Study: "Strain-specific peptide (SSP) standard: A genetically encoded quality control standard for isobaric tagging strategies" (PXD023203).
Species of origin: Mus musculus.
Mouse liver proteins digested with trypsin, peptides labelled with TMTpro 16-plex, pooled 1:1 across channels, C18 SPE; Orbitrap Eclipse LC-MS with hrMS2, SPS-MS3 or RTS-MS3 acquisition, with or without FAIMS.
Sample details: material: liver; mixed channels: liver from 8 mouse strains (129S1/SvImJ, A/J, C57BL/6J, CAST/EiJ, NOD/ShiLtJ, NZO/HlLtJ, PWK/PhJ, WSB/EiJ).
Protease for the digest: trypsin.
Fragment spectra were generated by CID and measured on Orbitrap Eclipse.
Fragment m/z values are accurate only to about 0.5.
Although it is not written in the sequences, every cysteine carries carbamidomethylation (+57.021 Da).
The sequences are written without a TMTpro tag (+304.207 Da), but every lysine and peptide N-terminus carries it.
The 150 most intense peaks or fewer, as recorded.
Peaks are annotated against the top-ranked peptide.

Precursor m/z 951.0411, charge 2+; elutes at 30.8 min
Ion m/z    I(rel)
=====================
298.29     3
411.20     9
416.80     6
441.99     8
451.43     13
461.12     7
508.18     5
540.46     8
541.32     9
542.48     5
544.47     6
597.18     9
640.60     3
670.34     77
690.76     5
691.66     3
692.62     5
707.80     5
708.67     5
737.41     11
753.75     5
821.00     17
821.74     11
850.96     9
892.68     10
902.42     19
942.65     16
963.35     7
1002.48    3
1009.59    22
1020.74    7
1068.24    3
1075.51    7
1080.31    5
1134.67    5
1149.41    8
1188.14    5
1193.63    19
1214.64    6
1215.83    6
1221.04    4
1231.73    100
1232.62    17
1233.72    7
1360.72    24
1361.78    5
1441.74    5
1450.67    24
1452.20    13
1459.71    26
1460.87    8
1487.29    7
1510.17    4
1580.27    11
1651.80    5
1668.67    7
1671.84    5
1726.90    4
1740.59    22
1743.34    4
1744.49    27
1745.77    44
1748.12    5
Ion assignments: 441.99 = b1; 451.43 = y1; 541.32 = b2; 670.34 = b3; 821.74 = y4; 892.68 = y5; 1009.59 = b7; 1134.67 = y8; 1193.63 = b9; 1214.64 = y9-NH3; 1231.73 = y9; 1232.62 = y9 M+1; 1360.72 = y10; 1361.78 = y10 M+1; 1441.74 = y11-H2O; 1450.67 = b11; 1459.71 = y11; 1460.87 = y11 M+1
Rank 1: HVEPGNAAIQEK (99%)
Mods: only the fixed ones | Elemental formula: C71[13C]14H139N19[15N]4O25 | Theoretical neutral mass: 1900.0664 Da | Matched intensity: 50% | Cleavages seen: 8 of 11 | Source protein: Hydroxyacylglutathione hydrolase, mitochondrial (Hagh, Q99KB8) | Protein's organism: Mus musculus | Residues whose order the peaks leave open: G5-A7, Q10-E11